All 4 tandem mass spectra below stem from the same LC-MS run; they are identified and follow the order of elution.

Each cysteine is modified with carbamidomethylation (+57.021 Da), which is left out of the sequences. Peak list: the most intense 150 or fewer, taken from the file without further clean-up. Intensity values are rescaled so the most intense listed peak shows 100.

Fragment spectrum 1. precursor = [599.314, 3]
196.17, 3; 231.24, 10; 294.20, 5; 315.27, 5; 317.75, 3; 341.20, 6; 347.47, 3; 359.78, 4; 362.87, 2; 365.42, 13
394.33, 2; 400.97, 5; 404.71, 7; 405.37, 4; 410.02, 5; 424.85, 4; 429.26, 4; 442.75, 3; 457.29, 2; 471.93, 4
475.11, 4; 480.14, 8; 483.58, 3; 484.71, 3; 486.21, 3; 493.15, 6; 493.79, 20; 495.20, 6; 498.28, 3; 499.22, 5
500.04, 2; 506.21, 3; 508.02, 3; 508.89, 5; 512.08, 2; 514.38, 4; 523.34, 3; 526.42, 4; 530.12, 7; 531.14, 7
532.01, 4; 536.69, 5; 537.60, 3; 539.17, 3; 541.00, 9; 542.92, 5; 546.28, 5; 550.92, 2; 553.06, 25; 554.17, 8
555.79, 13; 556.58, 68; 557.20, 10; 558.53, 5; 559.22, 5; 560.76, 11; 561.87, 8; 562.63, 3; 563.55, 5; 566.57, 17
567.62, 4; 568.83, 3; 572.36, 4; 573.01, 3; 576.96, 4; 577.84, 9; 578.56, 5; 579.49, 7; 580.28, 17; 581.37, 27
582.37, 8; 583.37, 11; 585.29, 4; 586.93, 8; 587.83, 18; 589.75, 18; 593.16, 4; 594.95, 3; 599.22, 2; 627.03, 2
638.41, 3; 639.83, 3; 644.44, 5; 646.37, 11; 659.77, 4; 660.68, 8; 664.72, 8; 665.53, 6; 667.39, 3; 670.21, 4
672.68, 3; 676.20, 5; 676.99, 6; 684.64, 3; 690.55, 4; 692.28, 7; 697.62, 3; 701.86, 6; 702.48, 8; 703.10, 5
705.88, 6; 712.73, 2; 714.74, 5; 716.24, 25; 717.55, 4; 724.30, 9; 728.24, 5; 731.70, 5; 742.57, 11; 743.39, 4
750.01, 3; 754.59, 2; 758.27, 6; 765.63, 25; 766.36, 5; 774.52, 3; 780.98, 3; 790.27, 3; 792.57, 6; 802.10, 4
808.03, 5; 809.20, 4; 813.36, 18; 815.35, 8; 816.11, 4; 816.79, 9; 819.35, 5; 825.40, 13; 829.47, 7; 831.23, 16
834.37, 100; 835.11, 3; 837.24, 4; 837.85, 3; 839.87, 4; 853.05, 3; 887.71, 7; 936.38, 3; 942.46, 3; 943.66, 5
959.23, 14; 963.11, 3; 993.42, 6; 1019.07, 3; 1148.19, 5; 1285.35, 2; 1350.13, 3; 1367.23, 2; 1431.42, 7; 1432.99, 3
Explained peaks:
834.37	y14^2+
556.58	y14^3+
765.63	y13^2+
716.24	y12^2+
831.23	y7
959.23	y8
365.42	b9^3+ or b3
825.40	b14^2+ or y14-H2O^2+
816.79	b14-NH3^2+ or b14-H2O^2+
724.30	b6
341.20	y3
Likeliest peptide: KHVPVYIQEDM[Oxidation]VGHK [99%]
From protein: Small ribosomal subunit protein uS19 (rpsS, A0A2T5IP91)
Residues whose order the peaks leave open: P4-Y6, E9-V12, G13-K15

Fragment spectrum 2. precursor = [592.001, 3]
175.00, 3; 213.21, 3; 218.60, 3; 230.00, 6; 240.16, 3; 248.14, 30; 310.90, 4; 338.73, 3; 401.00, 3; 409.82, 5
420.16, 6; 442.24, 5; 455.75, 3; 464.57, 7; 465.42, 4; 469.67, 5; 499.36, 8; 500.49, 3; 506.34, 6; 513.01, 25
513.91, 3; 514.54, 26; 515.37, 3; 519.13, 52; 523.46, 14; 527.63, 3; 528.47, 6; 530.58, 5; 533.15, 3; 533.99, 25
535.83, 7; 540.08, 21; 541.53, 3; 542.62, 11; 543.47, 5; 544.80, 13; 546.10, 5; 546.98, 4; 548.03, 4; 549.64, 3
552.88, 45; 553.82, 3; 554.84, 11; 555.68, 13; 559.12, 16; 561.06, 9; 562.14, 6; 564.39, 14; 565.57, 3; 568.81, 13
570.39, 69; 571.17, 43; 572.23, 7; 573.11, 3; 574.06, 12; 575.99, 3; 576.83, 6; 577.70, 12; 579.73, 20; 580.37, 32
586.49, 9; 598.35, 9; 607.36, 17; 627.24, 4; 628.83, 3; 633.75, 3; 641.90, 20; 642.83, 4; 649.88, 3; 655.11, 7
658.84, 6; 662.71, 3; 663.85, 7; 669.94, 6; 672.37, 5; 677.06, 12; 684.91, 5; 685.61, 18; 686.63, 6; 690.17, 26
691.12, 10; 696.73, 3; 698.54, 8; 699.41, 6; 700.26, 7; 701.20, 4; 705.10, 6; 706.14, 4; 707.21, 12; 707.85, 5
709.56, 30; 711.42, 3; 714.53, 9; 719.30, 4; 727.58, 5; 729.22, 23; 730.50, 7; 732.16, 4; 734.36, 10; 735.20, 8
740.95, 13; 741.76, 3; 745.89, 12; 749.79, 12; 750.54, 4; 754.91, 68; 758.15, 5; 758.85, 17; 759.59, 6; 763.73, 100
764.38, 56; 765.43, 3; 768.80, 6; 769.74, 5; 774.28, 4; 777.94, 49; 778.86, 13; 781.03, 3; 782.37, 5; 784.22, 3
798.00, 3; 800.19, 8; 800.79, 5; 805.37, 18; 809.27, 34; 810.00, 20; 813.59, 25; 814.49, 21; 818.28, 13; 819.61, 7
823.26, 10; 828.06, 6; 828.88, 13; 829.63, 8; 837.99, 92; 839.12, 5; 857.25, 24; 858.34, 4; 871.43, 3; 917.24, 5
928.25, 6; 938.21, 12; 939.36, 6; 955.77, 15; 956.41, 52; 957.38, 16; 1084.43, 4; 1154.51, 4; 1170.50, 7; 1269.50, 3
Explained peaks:
763.73	b14^2+
837.99	y15^2+
754.91	b14-H2O^2+
956.41	b9
809.27	y14^2+
580.37	y10^2+
248.14	y2
709.56	y12^2+
690.17	y6
857.25	b8
729.22	b7
540.08	y14^3+
805.37	b15-H2O^2+
758.85	y13^2+
607.36	b11^2+
957.38	b9 iso1
559.12	y15^3+
523.46	y9^2+
818.28	y7
542.62	b10^2+
691.12	y6 iso1
561.06	y5
598.35	b11-H2O^2+
858.34	b8 iso1
1084.43	b10
Likeliest peptide: VGTVTRDQVKEIAETK [99%]
From protein: Large ribosomal subunit protein uL11 (rplK, A0A2T5IJA7)
Residues whose order the peaks leave open: T5-R6, I12-E14, T15-K16

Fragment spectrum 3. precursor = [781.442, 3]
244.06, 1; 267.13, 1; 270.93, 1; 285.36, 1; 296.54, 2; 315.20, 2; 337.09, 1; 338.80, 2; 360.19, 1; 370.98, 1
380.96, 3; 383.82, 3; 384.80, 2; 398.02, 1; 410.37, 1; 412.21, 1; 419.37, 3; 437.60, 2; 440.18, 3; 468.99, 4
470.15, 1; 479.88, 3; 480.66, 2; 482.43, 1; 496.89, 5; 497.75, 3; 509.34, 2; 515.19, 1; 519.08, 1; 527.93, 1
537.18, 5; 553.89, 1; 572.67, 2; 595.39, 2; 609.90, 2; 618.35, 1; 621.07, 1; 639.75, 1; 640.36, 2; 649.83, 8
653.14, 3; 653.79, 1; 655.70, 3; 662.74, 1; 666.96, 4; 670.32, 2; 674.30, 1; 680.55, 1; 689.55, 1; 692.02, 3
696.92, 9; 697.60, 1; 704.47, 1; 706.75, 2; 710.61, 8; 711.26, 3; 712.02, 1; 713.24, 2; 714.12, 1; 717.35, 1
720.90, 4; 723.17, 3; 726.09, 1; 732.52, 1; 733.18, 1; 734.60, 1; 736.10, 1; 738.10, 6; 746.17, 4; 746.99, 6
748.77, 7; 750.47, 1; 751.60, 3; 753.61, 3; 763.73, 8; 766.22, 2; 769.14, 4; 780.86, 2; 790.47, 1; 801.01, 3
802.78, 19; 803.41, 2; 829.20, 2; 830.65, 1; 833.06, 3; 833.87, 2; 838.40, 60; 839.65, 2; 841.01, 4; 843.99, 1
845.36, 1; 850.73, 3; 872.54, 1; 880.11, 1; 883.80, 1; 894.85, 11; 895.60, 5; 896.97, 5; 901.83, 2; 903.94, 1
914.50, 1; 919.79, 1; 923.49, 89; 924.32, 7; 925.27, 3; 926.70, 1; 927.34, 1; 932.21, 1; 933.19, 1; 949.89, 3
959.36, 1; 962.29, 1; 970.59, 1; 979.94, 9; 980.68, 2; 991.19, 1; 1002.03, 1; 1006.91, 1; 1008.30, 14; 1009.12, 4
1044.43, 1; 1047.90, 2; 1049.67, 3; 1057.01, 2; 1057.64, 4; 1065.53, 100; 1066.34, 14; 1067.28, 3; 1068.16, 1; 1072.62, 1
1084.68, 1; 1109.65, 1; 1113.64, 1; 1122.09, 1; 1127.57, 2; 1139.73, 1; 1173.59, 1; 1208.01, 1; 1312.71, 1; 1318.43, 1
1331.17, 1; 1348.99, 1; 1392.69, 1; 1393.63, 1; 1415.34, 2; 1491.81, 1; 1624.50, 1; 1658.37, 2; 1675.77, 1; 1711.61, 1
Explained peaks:
1065.53	y21^2+
923.49	y18^2+
838.40	y16^2+
802.78	y15^2+
1008.30	y20^2+
894.85	y17^2+
696.92	y13^2+
979.94	y19^2+
738.10	b8
496.89	b5
666.96	b7
746.17	y14^2+
383.82	b4
653.14	y12^2+
479.88	b5-NH3
Likeliest peptide: VLNGLGIAIVSTSEGVITDKEAR [99%]
From protein: Small ribosomal subunit protein uS8 (rpsH, A0A2T5IPA9)
Residues whose order the peaks leave open: V1-L2, T12-R23

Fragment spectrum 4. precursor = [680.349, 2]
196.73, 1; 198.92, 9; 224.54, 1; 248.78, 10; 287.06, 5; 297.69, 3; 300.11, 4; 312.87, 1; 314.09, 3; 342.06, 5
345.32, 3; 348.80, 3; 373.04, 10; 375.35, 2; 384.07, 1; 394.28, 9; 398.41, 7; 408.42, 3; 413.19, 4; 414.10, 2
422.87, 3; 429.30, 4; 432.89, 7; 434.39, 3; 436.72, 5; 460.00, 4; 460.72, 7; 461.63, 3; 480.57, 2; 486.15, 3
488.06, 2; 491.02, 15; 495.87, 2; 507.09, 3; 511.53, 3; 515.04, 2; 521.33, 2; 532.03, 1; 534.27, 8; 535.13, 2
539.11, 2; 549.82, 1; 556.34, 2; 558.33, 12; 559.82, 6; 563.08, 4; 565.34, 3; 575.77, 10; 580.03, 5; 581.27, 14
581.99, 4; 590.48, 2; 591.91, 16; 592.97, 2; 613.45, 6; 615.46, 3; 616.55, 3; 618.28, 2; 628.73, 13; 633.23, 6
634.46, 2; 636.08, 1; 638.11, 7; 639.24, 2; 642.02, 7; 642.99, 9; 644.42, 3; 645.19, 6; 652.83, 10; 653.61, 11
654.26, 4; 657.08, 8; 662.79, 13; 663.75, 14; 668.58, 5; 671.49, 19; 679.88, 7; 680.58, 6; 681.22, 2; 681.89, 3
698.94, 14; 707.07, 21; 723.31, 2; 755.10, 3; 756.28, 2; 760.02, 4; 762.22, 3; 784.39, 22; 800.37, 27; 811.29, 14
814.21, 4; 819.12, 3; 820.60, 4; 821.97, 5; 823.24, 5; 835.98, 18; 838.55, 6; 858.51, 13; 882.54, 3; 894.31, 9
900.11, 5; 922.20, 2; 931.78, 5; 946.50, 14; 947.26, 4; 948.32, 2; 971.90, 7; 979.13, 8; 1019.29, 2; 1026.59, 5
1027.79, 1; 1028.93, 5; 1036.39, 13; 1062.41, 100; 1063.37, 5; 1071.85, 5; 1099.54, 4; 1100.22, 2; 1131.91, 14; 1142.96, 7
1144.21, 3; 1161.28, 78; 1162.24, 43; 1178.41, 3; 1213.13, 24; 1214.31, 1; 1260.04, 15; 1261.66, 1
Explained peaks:
1062.41	y8
1161.28	y9
1162.24	y9 iso1
800.37	y6
707.07	b6
671.49	prec-H2O^2+
581.27	y9^2+
198.92	b2
1063.37	y8 iso1
413.19	b4
Likeliest peptide: VVVDFFDDYLK [99%]
From protein: DegV family protein with EDD domain (C8U37_103182, A0A2T5IPP2)
Residues whose order the peaks leave open: D7-K11

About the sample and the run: Sample: Trichococcus patagoniensis. The sample: strain: DSM 18806T; material: cells; treatment: growth at 0 °C; extract: French press lysate, in-gel tryptic digest; fraction: gel slice d. Digest: trypsin. Note that the data were acquired on LTQ Orbitrap with CID fragmentation. Low-resolution MS/MS; allow 0.5 m/z on fragment masses.